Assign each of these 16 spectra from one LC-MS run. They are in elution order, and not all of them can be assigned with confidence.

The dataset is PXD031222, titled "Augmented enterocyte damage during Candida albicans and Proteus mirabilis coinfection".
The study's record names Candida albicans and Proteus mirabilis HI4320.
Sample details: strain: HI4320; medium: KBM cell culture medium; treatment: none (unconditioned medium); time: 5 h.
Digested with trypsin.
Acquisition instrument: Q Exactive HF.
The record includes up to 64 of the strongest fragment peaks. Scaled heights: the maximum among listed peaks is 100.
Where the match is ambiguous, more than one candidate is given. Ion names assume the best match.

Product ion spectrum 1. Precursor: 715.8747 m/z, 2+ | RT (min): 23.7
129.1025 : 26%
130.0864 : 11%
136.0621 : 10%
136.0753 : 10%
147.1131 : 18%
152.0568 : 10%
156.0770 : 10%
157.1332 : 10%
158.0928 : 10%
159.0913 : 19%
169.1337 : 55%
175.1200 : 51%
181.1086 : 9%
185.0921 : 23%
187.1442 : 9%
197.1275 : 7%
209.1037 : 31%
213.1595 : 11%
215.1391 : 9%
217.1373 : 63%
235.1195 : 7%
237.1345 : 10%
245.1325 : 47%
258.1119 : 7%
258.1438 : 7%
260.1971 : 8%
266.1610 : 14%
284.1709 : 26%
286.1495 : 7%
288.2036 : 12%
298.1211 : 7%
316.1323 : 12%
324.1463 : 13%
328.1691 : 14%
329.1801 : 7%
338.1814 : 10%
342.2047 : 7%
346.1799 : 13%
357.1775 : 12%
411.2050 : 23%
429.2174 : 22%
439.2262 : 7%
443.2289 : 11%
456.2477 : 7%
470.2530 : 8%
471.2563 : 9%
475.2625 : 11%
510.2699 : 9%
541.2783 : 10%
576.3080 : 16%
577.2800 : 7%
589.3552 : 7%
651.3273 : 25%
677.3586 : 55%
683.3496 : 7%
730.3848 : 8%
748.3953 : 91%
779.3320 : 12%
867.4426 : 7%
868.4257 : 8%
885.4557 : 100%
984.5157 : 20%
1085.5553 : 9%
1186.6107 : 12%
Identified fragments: 158.09: y1-NH3+, 175.12: y1+, 181.11: int(HA-CO), 209.10: int(HA), 217.14: a2+, 237.13: int(VH), 245.13: b2+, 286.15: y2-NH3+, 328.17: b3-H2O+, 338.18: int(TVH), 346.18: b3+, 429.22: b4-H2O+, 443.23: y8++, 475.26: y4+, 576.31: y5+, 677.36: y6+, 683.35: b6+, 730.38: y7-H2O+, 748.40: y7+, 867.44: y8-H2O+, 868.43: y8-NH3+, 885.46: y8+, 984.52: y9+, 1085.56: y10+, 1186.61: y11+
Candidate sequences:
1) LMTTVHATTATQR: high
Mods: none
Formula: C59H103N19O20S
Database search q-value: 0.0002
From protein: Glyceraldehyde-3-phosphate dehydrogenase (gapA, B4EXT7)
Residues: 172-184
Residues whose order the peaks leave open: L1-M2, A10-Q12

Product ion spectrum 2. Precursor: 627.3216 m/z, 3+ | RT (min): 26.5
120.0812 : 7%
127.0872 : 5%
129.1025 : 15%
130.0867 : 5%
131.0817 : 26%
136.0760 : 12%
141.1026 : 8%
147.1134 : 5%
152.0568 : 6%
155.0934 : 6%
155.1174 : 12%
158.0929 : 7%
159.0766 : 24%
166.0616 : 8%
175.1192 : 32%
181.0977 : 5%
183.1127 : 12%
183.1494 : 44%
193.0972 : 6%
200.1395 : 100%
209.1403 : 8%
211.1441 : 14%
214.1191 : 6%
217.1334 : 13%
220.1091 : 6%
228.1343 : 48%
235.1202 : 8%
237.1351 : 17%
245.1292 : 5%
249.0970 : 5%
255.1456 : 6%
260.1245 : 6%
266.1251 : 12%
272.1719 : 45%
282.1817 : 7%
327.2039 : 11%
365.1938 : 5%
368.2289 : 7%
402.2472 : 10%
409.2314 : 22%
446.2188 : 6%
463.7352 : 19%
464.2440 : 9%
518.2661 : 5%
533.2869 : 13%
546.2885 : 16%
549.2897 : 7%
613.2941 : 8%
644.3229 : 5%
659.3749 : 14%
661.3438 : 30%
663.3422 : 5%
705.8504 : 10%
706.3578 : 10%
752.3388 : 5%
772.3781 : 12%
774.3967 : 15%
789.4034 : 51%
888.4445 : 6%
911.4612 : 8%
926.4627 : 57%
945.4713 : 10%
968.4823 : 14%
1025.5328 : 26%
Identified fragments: no ion series assigned
Candidate sequences: none found

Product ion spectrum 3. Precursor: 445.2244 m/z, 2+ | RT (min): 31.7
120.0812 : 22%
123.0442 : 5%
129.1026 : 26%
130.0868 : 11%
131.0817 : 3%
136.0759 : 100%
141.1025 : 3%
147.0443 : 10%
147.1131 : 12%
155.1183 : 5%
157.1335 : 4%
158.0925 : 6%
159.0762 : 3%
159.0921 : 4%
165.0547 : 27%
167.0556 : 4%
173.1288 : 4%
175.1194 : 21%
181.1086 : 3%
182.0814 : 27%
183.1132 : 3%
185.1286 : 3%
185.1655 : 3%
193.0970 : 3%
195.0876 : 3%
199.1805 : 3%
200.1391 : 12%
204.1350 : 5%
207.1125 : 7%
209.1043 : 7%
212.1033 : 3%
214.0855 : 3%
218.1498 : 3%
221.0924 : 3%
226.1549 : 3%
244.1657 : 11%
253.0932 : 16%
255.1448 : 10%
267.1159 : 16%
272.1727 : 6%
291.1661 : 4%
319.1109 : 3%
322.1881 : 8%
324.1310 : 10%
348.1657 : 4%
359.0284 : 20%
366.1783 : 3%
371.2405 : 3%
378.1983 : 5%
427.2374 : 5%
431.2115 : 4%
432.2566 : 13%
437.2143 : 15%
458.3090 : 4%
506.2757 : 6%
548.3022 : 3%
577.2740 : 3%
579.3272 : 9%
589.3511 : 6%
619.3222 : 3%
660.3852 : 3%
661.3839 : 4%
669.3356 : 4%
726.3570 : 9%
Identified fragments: 136.08: immonium Y, 157.13: a2+, 182.08: y1+, 185.13: b2+, 322.19: b3+, 324.13: int(AHD), 366.18: int(HDI), 437.21: b4+, 619.32: b6-H2O+
Candidate sequences:
1) IAHDISAY: very low

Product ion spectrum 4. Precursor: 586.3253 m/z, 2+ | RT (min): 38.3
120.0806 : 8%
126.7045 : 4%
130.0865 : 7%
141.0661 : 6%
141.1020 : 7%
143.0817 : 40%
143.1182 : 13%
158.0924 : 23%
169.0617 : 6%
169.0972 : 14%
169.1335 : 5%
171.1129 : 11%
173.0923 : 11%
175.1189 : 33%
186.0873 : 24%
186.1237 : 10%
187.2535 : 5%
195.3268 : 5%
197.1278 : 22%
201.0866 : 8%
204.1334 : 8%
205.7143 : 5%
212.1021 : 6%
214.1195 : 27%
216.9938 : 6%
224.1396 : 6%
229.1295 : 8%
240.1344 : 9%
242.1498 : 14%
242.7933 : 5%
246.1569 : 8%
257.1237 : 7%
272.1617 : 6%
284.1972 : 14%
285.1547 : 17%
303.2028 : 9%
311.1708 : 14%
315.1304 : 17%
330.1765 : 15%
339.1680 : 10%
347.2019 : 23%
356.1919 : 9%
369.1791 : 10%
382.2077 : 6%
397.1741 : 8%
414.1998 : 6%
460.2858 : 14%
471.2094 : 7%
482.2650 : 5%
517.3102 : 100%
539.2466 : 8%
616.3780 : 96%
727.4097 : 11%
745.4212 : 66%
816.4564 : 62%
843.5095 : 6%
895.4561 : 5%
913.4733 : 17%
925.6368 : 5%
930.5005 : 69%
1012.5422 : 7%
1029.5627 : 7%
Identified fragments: 143.08: b2+, 143.12: int(AV-CO), 158.09: y1-NH3+, 171.11: int(AV), 173.09: int(TA), 175.12: y1+, 186.09: int(NA), 186.12: int(VN-CO), 201.09: int(AE), 214.12: int(VN), 224.14: b3-H2O+, 229.13: y2-NH3+, 242.15: b3+, 246.16: y2+, 272.16: int(GIT), 285.15: int(AVN), 315.13: int(NAE), 330.18: y3-NH3+, 339.17: b4-NH3+, 347.20: y3+, 356.19: b4+, 414.20: int(VNAE), 460.29: y4+, 517.31: y5+, 539.25: b6-NH3+, 616.38: y6+, 727.41: y7-H2O+, 745.42: y7+, 816.46: y8+, 913.47: y9-NH3+, 930.50: y9+, 1012.54: y10-NH3+, 1029.56: y10+
Candidate sequences:
1) AAVNAEVGITAR: high
Mods: none
Formula: C49H86N16O17
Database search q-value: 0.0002
From protein: LysR-family transcriptional regulator (hexA, B4EZD2)
Residues: 227-238
Residues whose order the peaks leave open: none

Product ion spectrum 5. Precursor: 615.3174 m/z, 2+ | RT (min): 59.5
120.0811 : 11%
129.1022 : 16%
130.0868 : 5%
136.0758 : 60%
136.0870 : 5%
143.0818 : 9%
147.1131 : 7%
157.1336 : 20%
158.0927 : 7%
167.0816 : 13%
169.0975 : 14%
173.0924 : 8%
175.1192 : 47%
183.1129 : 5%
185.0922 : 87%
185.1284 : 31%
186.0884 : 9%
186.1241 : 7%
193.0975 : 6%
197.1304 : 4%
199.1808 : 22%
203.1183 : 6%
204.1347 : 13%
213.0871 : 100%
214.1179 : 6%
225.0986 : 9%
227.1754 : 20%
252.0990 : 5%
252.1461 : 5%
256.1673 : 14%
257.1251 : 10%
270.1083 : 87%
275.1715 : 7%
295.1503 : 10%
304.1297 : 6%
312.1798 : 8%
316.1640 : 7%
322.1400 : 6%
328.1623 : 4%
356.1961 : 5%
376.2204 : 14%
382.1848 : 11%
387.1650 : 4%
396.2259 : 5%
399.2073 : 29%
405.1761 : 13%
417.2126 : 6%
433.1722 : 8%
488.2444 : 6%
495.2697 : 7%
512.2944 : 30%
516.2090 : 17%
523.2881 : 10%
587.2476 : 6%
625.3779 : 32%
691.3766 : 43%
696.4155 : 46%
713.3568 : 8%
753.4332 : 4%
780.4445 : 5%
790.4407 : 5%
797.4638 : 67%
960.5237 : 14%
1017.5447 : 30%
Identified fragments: 136.08: immonium Y, 157.13: int(AI-CO), 158.09: y1-NH3+, 173.09: int(TA), 175.12: y1+, 185.09: a2+, 185.13: int(AI), 199.18: int(II-CO), 213.09: b2+, 225.10: int(SH), 227.18: int(II), 252.10: b3-H2O+, 270.11: b3+, 295.15: y2-NH3+, 304.13: int(GYT-H2O), 312.18: y2+, 322.14: int(GYT), 382.18: y3-NH3+, 399.21: y3+, 405.18: a4+, 433.17: b4+, 495.27: y4-NH3+, 512.29: y4+, 516.21: b5-H2O+, 587.25: b6-H2O+, 625.38: y5+, 696.42: y6+, 797.46: y7+, 960.52: y8+, 1017.54: y9+
Candidate sequences:
1) [Delta:H(2)C(2)]-DAGYTAIISHR: fairly high
Mods: an acetaldehyde adduct on the N-terminus
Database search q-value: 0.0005
From protein: Enolase (eno, B4EUF7)
Residues: 362-372
Residues whose order the peaks leave open: D1-A2

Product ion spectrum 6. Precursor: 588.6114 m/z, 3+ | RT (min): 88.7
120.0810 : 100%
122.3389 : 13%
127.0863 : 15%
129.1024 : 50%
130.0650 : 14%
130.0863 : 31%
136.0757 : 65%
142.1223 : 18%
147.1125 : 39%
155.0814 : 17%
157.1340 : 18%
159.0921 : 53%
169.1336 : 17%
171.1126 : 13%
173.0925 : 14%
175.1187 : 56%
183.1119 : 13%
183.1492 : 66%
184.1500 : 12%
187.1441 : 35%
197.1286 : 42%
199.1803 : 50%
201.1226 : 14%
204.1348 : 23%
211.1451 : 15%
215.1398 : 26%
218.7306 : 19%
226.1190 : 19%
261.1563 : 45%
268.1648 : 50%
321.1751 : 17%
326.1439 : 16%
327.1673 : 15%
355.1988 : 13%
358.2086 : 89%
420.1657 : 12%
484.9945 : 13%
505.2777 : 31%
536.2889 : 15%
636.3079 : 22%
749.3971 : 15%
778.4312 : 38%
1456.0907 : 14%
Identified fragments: 120.08: immonium F, 127.09: int(PG-CO), 129.10: y1-H2O+, 130.09: y1-NH3+, 136.08: immonium Y, 147.11: y1+, 155.08: int(PG), 159.09: immonium W, 183.15: a2+, 187.14: int(LT-CO), 197.13: int(LT-H2O), 204.13: y2+, 211.15: b2+, 215.14: int(LT), 261.16: y3+, 326.14: int(TSH), 358.21: y4+, 505.28: y5+, 536.29: b5+
Candidate sequences:
1) PLTSHMGGYWEFPGGK: fairly high
Mods: none
Formula: C82H114N20O22S
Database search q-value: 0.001
From protein: 8-oxo-dGTP diphosphatase (mutT, B4F0Z7)
Residues: 27-42
Residues whose order the peaks leave open: P1-L2, T3-H5, M6-E11

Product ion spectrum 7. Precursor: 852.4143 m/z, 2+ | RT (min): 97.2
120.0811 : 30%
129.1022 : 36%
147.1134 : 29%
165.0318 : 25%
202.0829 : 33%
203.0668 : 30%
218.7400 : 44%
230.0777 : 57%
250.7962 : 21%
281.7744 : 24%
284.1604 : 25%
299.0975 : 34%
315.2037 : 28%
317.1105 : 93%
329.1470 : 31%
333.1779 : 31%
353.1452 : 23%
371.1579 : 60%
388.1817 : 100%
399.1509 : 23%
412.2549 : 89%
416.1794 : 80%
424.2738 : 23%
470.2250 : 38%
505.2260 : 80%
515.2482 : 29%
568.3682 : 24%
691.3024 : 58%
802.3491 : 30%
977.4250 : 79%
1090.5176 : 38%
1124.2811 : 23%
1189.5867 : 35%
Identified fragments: 129.10: y1-H2O+, 147.11: y1+, 202.08: int(N[Deamidated]N-CO), 203.07: b2+, 230.08: int(N[Deamidated]N), 299.10: b3-H2O+, 317.11: b3+, 329.15: int(N[Deamidated]NV), 333.18: y3+, 388.18: a4+, 399.15: b4-NH3+, 412.25: int(NVVV), 416.18: b4+, 505.23: y5+, 515.25: b5+, 691.30: y6+, 977.43: y9+, 1090.52: y10+, 1189.59: y11+
Candidate sequences:
1) SN[Deamidated]NVVVLGTQWGDEGK: medium
2) SNN[Deamidated]VVVLGTQWGDEGK: very low
Positional isomers that this scan does not fully resolve.
From protein: Adenylosuccinate synthetase (purA, B4F271)
Residues: 2-17

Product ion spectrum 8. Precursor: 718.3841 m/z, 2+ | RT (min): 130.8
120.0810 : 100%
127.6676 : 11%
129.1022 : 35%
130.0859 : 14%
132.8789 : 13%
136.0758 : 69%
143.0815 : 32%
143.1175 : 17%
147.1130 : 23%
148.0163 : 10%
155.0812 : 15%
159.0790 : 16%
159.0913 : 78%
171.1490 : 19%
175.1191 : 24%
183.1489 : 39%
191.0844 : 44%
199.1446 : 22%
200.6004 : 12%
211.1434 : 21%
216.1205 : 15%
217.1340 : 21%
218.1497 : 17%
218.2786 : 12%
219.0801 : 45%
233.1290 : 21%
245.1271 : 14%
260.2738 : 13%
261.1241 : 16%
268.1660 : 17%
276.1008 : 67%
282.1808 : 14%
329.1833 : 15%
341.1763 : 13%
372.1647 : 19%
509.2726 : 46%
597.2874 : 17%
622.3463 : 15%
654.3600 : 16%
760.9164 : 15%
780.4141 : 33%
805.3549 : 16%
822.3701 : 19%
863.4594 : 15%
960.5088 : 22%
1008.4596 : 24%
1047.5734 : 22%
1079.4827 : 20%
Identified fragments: 129.10: y1-H2O+, 130.09: y1-NH3+, 136.08: immonium Y, 147.11: y1+, 191.08: a2+, 218.15: y2+, 219.08: b2+, 268.17: int(LGP), 276.10: b3+, 329.18: y3-NH3+, 509.27: y4+, 622.35: y5+, 780.41: y7+, 1047.57: y10+
Candidate sequences:
1) SMGLGPLSAIYQAK: high
Mods: none
Formula: C64H106N16O19S
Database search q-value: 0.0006
From protein: Pyruvate dehydrogenase E1 component (aceE, B4F0Y8)
Residues: 195-208
Residues whose order the peaks leave open: S1-M2, G5-L7, S8-A9, Y11-Q12

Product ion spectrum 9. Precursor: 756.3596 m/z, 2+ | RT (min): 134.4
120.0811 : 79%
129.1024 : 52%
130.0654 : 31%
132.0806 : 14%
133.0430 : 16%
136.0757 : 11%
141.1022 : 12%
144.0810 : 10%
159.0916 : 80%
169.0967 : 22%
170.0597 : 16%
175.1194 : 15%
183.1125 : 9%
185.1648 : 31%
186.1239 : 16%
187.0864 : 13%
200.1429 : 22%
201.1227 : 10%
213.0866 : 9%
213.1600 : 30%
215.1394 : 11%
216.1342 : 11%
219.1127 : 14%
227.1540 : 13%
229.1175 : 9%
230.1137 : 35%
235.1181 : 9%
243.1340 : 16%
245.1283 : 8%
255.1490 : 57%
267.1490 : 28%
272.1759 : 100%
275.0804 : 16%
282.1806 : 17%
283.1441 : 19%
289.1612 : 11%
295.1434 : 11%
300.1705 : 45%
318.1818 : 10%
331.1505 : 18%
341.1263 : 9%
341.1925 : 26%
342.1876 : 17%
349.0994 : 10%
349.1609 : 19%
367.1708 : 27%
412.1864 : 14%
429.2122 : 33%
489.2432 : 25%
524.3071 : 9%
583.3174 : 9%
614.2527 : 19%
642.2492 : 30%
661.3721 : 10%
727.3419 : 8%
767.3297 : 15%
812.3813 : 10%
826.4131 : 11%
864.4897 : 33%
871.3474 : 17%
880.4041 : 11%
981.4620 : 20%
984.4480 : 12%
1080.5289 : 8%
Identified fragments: 133.04: immonium C(cam), 159.09: immonium W, 213.09: y2-NH3+, 230.11: y2+, 272.18: a2+, 275.08: int(GC[Carbamidomethyl]G), 300.17: b2+, 349.10: int(C[Carbamidomethyl]GM), 349.16: y3-H2O+, 367.17: y3+, 429.21: b3+, 871.35: y8+, 984.45: y9+
Candidate sequences:
1) WLEVLGC[Carbamidomethyl]GMVHPN: high
Mods: carbamidomethylation on C7
Formula: C67H102N18O18S2
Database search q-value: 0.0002
From protein: Phenylalanine--tRNA ligase alpha subunit (pheS, B4ETL0)
Residues: 266-278
Residues whose order the peaks leave open: W1-L2, G6-V10, P12-N13

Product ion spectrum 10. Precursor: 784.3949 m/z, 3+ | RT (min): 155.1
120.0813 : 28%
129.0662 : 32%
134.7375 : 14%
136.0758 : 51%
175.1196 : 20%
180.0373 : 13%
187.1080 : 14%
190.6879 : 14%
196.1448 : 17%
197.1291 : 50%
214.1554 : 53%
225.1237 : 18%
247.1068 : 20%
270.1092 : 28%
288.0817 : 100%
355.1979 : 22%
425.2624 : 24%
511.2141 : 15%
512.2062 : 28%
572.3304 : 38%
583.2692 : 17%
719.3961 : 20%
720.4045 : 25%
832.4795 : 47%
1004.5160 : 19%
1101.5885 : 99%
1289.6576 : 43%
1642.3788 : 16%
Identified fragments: 120.08: immonium F, 136.08: immonium Y, 175.12: y1+, 187.11: int(VS), 214.16: a2+, 225.12: b2-NH3+, 270.11: int(PGD), 288.08: int(N[Deamidated]GD), 425.26: y3+, 511.21: b5-H2O+, 512.21: b5-NH3+, 572.33: y4+, 719.40: y5+, 832.48: y6+, 1004.52: y8+, 1101.59: y9+, 1289.66: y11+
Candidate sequences:
1) QIN[Deamidated]GDVYTAVSTPGDLFFHIR: fairly high
Mods: deamidation on N3
Formula: C107H159N27O33
From protein: Peroxidase (PMI2215, B4F1T2)
Residues: 83-103
Residues whose order the peaks leave open: Q1-V10, S11-T12, G14-D15, H19-I20

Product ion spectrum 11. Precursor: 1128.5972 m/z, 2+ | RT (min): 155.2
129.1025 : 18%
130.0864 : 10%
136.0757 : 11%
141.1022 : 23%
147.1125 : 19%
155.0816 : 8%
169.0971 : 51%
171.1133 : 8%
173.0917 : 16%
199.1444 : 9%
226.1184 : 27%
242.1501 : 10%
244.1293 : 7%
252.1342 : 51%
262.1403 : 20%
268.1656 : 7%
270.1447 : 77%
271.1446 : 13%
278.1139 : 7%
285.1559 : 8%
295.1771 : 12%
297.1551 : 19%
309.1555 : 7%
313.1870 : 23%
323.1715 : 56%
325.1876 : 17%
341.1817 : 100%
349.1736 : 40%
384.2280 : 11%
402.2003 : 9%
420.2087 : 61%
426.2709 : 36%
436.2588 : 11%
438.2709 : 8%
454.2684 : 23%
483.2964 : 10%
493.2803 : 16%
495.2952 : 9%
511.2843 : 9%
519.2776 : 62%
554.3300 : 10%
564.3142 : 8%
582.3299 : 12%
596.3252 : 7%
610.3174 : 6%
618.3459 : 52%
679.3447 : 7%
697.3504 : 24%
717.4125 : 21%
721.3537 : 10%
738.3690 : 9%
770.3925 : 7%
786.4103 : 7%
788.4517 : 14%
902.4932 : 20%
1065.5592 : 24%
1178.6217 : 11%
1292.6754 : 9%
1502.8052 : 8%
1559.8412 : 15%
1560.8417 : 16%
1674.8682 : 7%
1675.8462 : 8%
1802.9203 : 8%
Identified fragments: 129.10: y1-H2O+, 130.09: y1-NH3+, 136.08: immonium Y, 141.10: a2+, 147.11: y1+, 155.08: int(GP), 169.10: b2+, 171.11: int(LG), 173.09: int(AT), 199.14: int(VV), 242.15: a3+, 244.13: y2-H2O+, 252.13: b3-H2O+, 262.14: y2+, 268.17: int(GPL), 270.14: b3+, 278.11: int(YN), 285.16: int(NAV), 313.19: a4+, 323.17: b4-H2O+, 325.19: int(PLN), 341.18: b4+, 349.17: y3+, 402.20: y4-H2O+, 420.21: y4+, 426.27: a5+, 436.26: b5-H2O+, 438.27: int(PLNL), 454.27: b5+, 493.28: b6-H2O+, 511.28: b6+, 519.28: y5+, 554.33: a7+, 564.31: b7-H2O+, 582.33: b7+, 618.35: y6+, 679.34: b8-H2O+, 697.35: b8+, 717.41: y7+, 788.45: y8+, 902.49: y9+, 1065.56: y10+, 1292.68: y12+, 1559.84: y15+, 1560.84: y15+ 13C, 1674.87: y16+, 1802.92: y18+
Candidate sequences:
1) PATALGADGPLNLYNAVVVASDK: high
Mods: none
Formula: C100H162N26O33
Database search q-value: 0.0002
From protein: asparaginase (ansB, B4EVA1)
Residues: 137-159
Residues whose order the peaks leave open: P1-A2, G9-L11, N12-L13

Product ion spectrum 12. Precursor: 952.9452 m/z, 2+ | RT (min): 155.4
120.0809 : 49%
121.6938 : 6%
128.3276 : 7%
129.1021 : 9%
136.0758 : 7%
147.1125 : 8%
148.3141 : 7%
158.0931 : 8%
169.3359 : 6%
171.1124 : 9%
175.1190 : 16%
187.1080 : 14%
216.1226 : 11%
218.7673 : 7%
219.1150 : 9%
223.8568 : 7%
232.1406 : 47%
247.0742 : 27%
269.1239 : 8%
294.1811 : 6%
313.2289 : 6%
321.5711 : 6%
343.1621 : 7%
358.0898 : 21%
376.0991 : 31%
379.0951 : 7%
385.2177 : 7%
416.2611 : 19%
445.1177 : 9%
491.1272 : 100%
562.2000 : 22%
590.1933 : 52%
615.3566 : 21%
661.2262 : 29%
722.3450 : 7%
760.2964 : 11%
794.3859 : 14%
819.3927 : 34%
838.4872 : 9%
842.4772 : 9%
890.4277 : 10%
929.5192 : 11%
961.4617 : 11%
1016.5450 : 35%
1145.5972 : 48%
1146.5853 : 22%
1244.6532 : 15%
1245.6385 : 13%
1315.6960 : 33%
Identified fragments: 158.09: y1-NH3+, 171.11: int(VA), 175.12: y1+, 232.14: y2+, 247.07: int(MD), 358.09: b3-H2O+, 376.10: b3+, 416.26: y4+, 491.13: b4+, 562.20: a5+, 590.19: b5+, 615.36: y6+, 661.23: b6+, 760.30: b7+, 842.48: y8+, 929.52: y9+, 1016.55: y10+, 1145.60: y11+, 1244.65: y12+, 1315.70: y13+
Candidate sequences:
1) C[Pyro-carbamidomethyl]TMDVAVESSNLAQAIGR: medium

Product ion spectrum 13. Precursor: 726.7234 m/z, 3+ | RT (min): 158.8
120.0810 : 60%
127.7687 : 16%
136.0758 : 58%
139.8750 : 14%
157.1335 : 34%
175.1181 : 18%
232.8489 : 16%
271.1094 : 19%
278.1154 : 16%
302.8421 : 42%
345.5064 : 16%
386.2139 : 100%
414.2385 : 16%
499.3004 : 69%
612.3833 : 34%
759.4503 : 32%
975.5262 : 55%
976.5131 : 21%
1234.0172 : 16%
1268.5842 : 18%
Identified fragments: 120.08: immonium F, 136.08: immonium Y, 157.13: a2+, 175.12: y1+, 278.12: int(GGY), 386.21: y4+, 414.24: b4+, 499.30: y5+, 612.38: y6+, 759.45: y7+, 975.53: y9+
Candidate sequences:
1) AIQTALGGYQSISEFILPGGR: fairly high
Mods: none
Formula: C98H156N26O30
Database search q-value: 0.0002
From protein: Glutamate-pyruvate aminotransferase AlaA (PMI1765, B4EZD3)
Residues: 285-305
Residues whose order the peaks leave open: A1-T4, A5-I12, S13-E14, P18-G20

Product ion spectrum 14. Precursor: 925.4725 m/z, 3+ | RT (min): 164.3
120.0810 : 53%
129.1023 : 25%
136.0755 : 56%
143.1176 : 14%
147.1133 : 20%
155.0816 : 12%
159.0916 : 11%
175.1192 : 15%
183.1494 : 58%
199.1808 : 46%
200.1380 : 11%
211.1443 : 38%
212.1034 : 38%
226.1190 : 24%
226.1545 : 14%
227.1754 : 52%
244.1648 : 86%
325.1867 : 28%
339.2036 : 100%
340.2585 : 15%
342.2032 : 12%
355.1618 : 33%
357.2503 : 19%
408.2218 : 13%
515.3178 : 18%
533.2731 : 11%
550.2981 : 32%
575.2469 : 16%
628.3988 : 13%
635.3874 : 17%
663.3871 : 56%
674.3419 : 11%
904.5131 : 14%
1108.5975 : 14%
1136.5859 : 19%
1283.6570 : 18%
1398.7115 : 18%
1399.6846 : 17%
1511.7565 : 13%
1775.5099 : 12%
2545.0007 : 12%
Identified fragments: 120.08: immonium F, 129.10: y1-H2O+, 136.08: immonium Y, 147.11: y1+, 155.08: int(PG), 183.15: a2+, 211.14: b2+, 212.10: int(PN), 226.12: int(QP), 226.15: y2-H2O+, 244.16: y2+, 325.19: int(PNI), 339.20: b3+, 355.16: int(PGAE), 357.25: y3+, 515.32: y5+, 533.27: b5-NH3+, 550.30: b5+, 575.25: int(PGAEYG), 628.40: y6+, 635.39: a6+, 663.39: b6+, 904.51: y8+, 1108.60: y10+
Candidate sequences:
1) PIQPNIPGAEYGINSDGFFELSALPK: fairly high
Mods: none
Formula: C128H192N30O39
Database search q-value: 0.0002
From protein: Glutathione reductase (gor, B4EZ75)
Residues: 143-168
Residues whose order the peaks leave open: P1-I2, P4-N5, P7-D16, G17-F18, F19-E20, S22-A23

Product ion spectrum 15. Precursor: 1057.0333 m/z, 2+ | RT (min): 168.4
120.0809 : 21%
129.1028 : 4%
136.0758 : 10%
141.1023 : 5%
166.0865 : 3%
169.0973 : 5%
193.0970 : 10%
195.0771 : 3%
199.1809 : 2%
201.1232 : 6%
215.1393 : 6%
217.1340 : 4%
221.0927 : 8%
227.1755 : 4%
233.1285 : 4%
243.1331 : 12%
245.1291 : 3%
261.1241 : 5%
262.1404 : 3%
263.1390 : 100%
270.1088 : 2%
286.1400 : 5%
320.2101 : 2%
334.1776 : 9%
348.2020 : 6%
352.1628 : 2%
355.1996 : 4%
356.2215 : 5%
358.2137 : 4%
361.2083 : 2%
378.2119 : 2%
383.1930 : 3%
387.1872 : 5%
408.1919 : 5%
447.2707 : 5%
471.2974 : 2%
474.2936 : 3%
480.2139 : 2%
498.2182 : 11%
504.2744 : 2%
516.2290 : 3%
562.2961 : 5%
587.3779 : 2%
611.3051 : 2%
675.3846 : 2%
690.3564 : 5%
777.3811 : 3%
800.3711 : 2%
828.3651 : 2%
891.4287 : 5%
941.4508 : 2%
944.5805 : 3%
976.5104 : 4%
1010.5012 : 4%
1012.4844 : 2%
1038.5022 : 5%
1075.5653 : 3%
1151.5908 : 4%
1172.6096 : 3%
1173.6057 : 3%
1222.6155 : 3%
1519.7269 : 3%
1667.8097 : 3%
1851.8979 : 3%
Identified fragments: 120.08: immonium F, 141.10: int(AP-CO), 166.09: y1+, 169.10: int(AP), 245.13: y2-H2O+, 263.14: y2+, 270.11: b3-H2O+, 286.14: int(GLD), 334.18: y3+, 348.20: int(PIH), 352.16: int(HVD), 383.19: b4-H2O+, 387.19: int(TGLD), 447.27: int(PIHV), 498.22: b5-H2O+, 516.23: b5+, 562.30: int(PIHVD), 611.31: b6-H2O+, 777.38: y8-H2O+, 976.51: b9+, 1038.50: y11+, 1075.57: b10+, 1172.61: b11-H2O+, 1173.61: b11-H2O+ 13C, 1519.73: b16+
Candidate sequences:
1) ETGLDIPIHVDGASGGFLAPF: fairly high
Mods: none
Formula: C97H145N23O30
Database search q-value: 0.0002
From protein: Glutamate decarboxylase (gadB, B4EWN7)
Residues: 228-248
Residues whose order the peaks leave open: E1-D5, I6-H9, D11-G16, F17-L18

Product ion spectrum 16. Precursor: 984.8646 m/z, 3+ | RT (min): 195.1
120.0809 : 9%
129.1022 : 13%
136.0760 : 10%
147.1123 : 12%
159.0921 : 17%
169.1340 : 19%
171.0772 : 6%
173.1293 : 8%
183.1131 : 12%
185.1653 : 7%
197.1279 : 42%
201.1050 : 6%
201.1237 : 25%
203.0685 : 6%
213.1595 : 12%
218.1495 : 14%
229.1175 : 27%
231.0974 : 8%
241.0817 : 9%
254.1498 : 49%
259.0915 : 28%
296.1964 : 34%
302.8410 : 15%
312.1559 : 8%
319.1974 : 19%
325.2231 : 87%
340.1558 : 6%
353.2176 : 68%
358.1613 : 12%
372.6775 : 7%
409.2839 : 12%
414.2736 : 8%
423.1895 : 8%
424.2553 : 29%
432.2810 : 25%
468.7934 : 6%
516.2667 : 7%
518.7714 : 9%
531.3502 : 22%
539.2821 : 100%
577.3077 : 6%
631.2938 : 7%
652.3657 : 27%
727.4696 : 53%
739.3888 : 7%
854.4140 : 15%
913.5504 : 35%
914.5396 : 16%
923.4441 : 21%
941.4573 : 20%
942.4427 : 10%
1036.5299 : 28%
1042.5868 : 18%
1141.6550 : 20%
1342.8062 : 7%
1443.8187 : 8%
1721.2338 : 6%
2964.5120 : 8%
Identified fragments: 129.10: y1-H2O+, 147.11: y1+, 159.09: immonium W, 169.13: a2+, 185.17: int(LV-CO), 197.13: b2+, 201.12: y2-NH3+, 213.16: int(LV), 218.15: y2+, 229.12: int(DL), 231.10: int(EE-CO), 241.08: int(EE-H2O), 254.15: b3+, 259.09: int(EE), 296.20: int(PVV), 319.20: y3+, 325.22: a4+, 353.22: b4+, 358.16: int(VEE), 414.27: y4-H2O+, 424.26: b5+, 432.28: y4+, 531.35: y5+, 539.28: b6+, 652.37: b7+, 727.47: y7+, 913.55: y8+, 923.44: b10-H2O+, 941.46: b10+, 1036.53: b11-H2O+, 1042.59: y9+, 1141.66: y10+
Candidate sequences:
1) [Delta:H(2)C(2)]-LGGVADLSDSLVEEVTSLVEWPVVLTAK: fairly high
Mods: an acetaldehyde adduct on the N-terminus
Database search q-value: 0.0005
From protein: Glycine--tRNA ligase beta subunit (glyS, B4EZ95)
Residues: 237-264
Residues whose order the peaks leave open: L1-G2, S8-S10, L11-L18, P22-V23